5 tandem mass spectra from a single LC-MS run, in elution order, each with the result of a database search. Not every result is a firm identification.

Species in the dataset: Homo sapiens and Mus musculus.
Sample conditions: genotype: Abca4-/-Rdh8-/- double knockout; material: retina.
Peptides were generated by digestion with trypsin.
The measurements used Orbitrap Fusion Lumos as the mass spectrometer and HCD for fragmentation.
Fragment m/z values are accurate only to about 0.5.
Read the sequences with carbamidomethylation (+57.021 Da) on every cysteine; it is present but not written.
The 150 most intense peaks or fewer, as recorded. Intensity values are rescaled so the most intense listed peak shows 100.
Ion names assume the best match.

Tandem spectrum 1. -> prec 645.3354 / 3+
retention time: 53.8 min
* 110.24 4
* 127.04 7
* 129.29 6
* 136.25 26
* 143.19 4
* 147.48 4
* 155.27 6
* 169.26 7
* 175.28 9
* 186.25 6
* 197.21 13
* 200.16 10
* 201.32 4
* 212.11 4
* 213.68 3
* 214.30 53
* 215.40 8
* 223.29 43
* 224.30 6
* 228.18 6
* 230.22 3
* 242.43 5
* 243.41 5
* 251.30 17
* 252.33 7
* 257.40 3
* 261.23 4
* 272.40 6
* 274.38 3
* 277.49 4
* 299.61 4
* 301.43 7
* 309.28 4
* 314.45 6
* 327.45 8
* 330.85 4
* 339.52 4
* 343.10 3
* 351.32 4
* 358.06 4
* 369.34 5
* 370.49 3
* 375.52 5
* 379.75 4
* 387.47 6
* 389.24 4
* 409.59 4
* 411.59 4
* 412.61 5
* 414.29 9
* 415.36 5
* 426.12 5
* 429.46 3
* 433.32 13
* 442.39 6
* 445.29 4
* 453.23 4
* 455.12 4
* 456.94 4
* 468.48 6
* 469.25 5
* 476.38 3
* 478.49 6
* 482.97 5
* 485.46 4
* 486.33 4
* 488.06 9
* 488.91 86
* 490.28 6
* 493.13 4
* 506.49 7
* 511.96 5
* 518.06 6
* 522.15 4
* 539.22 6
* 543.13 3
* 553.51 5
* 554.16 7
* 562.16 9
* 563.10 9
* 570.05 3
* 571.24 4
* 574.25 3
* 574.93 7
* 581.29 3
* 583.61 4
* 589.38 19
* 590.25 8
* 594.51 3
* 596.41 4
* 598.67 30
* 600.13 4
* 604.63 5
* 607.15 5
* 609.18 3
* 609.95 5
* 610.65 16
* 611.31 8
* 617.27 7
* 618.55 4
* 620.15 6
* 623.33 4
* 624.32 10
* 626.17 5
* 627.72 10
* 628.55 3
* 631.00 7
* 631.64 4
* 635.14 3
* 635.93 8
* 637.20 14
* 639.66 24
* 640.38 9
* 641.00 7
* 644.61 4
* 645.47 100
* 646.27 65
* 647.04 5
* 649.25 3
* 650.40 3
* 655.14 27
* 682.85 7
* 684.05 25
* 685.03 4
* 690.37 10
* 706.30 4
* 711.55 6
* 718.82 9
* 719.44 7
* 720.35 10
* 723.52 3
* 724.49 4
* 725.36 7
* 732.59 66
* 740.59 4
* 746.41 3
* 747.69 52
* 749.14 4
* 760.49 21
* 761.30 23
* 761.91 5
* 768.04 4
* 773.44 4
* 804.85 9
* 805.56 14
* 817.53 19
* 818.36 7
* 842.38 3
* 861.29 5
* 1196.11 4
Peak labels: 175.28 y1; 623.33 y5; 760.49 y15++; 251.30 b2; 414.29 b3; 805.56 y7-H2O; 223.29 a2; 637.20 a6; 136.25 imm. Y
Call: SYYGPPYAGPGVTHVIVR picked at isotope +1
Probability correct: 30%
Observed mass: 1932.984 Da (M+1 peak)

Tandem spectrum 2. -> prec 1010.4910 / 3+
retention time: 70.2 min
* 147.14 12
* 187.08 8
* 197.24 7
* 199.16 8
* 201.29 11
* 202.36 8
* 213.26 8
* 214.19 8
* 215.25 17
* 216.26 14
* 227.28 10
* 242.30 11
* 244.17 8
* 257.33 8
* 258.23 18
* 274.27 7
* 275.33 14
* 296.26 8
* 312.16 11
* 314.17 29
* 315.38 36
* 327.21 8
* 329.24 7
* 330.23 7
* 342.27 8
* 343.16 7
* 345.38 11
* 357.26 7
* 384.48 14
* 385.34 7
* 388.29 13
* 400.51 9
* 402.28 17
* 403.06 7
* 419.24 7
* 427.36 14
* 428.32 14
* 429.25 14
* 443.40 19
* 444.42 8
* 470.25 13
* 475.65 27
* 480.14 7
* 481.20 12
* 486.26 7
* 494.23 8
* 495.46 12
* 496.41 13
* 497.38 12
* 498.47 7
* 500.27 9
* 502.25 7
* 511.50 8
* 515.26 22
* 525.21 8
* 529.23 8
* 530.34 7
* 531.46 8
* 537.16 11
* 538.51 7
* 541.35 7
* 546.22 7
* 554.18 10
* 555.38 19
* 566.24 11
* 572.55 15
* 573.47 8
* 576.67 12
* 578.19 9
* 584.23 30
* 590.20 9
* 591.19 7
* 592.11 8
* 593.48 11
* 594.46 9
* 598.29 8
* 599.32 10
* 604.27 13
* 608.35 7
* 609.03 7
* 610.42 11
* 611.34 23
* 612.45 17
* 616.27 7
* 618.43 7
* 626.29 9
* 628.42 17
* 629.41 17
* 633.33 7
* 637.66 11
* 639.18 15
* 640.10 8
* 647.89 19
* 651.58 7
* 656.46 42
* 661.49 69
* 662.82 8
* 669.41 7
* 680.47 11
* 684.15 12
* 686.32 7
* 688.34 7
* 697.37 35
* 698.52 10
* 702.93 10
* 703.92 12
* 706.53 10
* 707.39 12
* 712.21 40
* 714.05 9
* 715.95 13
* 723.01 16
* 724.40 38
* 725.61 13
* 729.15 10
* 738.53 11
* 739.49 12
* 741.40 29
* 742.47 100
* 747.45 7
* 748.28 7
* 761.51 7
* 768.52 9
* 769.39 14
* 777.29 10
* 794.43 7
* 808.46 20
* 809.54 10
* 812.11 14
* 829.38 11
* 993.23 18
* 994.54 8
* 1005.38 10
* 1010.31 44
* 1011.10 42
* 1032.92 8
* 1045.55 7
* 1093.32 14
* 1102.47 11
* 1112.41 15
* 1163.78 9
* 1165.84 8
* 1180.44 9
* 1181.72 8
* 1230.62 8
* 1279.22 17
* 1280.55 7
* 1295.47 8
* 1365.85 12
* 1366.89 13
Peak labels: 147.14 y1; 275.33 y2; 388.29 y3; 604.27 y5; 661.49 y6; 808.46 y7; 1365.85 y13; 747.45 y14++; 1279.22 y23++; 258.23 b3; 345.38 b4; 712.21 b13++; 257.33 y2-H2O; 327.21 b4-H2O; 555.38 b6-NH3; 669.41 b7-H2O; 809.54 y7 13C; 1366.89 y13 13C
Call: SGLSQVN(+0.98)QHDIDQLQSDAVNAFGESLQK
Probability correct: 35%
Other contenders: SGLSQVNQ(+0.98)HDIDQLQSDAVNAFGESLQK (prob. 25%); SGLSQVNQHDIDQLQ(+0.98)SDAVNAFGESLQK (prob. 10%); SGLSQVNQHDIDQLQSDAVNAFGESLQK picked at isotope +1 (prob. 10%)
Observed mass: 3028.451 Da

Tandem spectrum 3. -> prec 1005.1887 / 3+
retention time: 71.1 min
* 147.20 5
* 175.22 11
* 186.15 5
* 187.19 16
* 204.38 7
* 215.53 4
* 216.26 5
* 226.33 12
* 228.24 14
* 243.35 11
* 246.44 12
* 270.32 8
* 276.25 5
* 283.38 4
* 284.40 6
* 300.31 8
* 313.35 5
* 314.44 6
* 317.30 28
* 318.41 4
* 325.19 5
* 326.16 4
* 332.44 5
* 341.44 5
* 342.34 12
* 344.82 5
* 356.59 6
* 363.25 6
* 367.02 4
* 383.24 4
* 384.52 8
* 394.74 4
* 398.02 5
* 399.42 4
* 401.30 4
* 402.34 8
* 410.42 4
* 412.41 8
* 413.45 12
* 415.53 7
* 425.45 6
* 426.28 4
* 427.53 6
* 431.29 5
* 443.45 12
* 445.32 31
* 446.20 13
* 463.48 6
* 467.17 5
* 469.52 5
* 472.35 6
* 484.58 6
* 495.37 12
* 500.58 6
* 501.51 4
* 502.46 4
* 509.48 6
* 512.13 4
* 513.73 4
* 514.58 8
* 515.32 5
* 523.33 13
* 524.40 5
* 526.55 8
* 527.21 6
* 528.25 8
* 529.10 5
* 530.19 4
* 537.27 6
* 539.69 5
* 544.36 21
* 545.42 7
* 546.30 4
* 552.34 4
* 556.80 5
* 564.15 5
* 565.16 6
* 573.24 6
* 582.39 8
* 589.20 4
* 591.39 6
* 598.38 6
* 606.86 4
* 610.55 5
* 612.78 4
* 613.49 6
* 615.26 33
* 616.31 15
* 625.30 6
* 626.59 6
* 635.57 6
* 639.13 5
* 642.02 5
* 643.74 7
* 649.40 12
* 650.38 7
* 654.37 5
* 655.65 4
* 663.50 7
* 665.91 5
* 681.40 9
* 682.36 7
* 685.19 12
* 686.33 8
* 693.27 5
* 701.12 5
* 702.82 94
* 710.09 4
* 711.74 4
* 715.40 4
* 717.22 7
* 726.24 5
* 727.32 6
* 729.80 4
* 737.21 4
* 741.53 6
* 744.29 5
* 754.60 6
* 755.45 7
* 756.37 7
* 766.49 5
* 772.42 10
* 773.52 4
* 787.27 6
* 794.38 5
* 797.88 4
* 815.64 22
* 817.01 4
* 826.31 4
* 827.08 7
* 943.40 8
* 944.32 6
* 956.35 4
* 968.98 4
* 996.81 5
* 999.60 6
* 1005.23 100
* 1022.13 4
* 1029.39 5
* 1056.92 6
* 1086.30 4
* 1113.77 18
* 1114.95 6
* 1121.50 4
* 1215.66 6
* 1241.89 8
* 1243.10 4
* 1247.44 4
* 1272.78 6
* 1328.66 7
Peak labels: 175.22 y1; 246.44 y2; 317.30 y3; 445.32 y4; 544.36 y5; 615.26 y6; 702.82 y7; 815.64 y8; 1113.77 y11; 1241.89 y12; 228.24 b2; 342.34 b3; 443.45 b4; 772.42 b7; 649.40 b12++; 300.31 y3-NH3; 526.55 y5-H2O; 545.42 y5 13C; 616.31 y6 13C; 773.52 b7 13C; 1114.95 y11 13C
Call: VQNTSLEAIVQNASSDNQGIQLSAVQAAR picked at isotope +1
Probability correct: 85%
Modifications: none; Chemical formula: C124H210N40O47; Observed mass: 3012.544 Da (M+1 peak)

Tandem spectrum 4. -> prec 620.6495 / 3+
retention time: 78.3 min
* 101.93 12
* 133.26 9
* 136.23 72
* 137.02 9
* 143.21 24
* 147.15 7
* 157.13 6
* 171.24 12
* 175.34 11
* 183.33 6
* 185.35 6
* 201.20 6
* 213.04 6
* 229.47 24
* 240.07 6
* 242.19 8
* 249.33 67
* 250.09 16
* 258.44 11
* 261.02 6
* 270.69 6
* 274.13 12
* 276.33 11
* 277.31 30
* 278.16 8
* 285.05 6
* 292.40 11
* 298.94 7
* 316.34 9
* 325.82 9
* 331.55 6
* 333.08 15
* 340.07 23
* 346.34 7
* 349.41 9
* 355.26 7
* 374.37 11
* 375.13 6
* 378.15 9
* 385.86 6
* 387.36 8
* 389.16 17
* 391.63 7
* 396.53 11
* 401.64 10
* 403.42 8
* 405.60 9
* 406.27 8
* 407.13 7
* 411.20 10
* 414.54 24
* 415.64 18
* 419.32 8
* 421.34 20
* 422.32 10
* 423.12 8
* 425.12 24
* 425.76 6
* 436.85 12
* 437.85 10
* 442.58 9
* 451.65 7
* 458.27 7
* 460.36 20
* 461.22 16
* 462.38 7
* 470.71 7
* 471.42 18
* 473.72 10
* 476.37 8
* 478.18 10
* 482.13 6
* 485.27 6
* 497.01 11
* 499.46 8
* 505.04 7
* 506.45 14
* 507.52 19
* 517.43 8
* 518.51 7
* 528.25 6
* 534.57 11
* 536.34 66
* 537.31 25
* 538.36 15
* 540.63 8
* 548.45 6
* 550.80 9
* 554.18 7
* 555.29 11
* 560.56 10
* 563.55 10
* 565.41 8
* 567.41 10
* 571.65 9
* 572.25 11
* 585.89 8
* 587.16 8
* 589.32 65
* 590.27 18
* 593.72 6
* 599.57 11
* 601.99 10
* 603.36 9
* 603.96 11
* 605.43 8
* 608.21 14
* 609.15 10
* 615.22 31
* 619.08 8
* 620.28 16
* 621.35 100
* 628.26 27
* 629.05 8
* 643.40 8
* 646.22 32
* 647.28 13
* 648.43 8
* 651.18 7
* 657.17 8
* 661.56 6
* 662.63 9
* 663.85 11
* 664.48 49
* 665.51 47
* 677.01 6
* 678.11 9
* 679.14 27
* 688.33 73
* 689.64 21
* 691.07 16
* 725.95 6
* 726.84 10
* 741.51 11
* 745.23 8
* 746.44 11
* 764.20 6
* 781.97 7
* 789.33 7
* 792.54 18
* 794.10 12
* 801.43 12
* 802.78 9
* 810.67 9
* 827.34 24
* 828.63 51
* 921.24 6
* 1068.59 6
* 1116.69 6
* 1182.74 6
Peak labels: 175.34 y1; 274.13 y2; 421.34 y3; 536.34 y4; 664.48 y5; 827.34 y6; 414.54 y6++; 506.45 y8++; 1068.59 y9; 741.51 y13++; 277.31 b2; 378.15 b3; 425.12 b8++; 460.36 b9++; 662.63 b12++; 589.32 b11-H2O++; 249.33 a2; 136.23 imm. Y; 537.31 y4 13C
Call: YITGDQLGALYQDFVR picked at isotope +1
Probability correct: 80%
Other contenders: YITGDQLGALYQ(+0.98)DFVR (prob. 5%)
Observed mass: 1858.927 Da (M+1 peak)

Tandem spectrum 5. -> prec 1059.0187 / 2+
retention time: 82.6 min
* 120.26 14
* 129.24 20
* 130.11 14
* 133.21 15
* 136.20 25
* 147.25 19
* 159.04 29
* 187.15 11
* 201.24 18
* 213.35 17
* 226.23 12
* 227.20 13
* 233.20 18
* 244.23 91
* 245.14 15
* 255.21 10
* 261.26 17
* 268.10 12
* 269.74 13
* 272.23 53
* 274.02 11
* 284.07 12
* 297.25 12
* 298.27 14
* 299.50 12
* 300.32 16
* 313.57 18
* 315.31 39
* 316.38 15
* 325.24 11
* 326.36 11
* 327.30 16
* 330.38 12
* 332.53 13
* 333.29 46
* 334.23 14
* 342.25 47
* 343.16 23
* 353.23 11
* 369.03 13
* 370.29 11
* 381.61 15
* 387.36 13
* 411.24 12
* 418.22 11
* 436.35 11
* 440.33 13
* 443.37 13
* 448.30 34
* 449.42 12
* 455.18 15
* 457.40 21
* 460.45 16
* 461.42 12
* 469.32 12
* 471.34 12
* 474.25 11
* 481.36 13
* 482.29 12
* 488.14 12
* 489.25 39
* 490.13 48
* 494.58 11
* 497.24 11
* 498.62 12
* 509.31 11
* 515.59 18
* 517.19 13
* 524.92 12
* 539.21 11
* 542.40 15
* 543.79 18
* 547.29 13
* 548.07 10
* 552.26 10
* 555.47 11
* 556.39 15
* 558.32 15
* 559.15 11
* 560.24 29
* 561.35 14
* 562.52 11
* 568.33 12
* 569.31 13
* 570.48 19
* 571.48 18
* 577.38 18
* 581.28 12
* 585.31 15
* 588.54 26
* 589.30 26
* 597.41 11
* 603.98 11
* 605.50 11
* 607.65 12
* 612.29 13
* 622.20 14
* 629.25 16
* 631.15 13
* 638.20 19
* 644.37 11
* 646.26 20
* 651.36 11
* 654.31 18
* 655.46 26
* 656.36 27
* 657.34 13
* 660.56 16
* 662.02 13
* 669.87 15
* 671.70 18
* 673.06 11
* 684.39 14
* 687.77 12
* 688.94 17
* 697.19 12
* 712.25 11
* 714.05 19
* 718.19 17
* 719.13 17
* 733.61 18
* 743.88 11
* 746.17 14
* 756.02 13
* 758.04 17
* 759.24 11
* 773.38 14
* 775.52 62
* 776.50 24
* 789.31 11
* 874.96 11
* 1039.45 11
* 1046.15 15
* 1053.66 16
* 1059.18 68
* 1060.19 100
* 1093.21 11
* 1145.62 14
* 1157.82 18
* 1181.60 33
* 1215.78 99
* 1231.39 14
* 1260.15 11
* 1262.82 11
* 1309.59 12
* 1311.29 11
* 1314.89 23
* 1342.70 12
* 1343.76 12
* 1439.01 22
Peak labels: 147.25 y1; 333.29 y2; 448.30 y3; 776.50 y7; 1215.78 y12; 1314.89 y13; 244.23 b2; 656.36 b6; 129.24 y1-H2O; 226.23 b2-H2O; 227.20 b2-NH3; 297.25 b3-H2O; 298.27 b3-NH3; 509.31 b5-H2O; 775.52 a7; 315.31 b3 or y2-H2O; 120.26 imm. F; 449.42 y3 13C; 657.34 b6 13C
Call: DQAPDEFVGLGLVGGN(+0.98)VDWK
Probability correct: 40%
Other contenders: DQAPDEFVGLGLVGGNVDWK picked at isotope +1 (prob. 10%)
Deamidation and a 13C precursor both add about 1 Da.
Observed mass: 2116.023 Da